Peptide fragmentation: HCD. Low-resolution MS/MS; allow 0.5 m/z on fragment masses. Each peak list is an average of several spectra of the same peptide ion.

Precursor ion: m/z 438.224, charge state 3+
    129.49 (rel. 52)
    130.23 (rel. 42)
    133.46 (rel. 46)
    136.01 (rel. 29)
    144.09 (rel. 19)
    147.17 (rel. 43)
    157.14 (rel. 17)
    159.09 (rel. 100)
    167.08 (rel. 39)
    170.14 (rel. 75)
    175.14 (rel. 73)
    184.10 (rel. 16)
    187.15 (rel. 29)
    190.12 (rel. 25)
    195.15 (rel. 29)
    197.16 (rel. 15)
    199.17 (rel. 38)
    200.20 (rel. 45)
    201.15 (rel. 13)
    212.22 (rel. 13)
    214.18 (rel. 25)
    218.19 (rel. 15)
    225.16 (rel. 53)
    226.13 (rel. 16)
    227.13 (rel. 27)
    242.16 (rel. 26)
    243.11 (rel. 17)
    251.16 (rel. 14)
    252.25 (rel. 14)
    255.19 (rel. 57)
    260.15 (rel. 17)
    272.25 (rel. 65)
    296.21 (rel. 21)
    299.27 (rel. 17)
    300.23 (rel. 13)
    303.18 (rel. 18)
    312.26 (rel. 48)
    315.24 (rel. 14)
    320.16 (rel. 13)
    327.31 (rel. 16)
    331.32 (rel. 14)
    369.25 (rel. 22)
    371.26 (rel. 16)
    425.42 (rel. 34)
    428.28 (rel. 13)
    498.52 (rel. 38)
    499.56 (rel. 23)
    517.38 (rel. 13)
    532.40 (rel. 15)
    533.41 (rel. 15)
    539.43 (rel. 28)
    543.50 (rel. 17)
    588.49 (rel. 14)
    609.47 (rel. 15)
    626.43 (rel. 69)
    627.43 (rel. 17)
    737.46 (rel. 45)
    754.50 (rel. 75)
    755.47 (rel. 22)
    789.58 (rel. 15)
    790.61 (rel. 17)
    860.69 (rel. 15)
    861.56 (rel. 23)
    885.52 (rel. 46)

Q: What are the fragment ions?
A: imm. W at 159.09 | y1 at 175.14 | a2 at 272.25 | y2 at 312.26 | y3 at 425.42 | b3 at 428.28 | y4 at 539.43 | y5 at 626.43 | y5+i at 627.43 | y6 at 754.50 | y6+i at 755.47 | y7 at 885.52

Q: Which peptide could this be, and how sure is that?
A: WIQMQSNLHR (99%)

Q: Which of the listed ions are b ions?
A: b3.

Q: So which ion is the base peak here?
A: The peak at m/z 159.09 belongs to imm. W, i.e. the immonium ion of tryptophan.

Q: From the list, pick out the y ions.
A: y1, y2, y3, y4, y5, y6 and y7.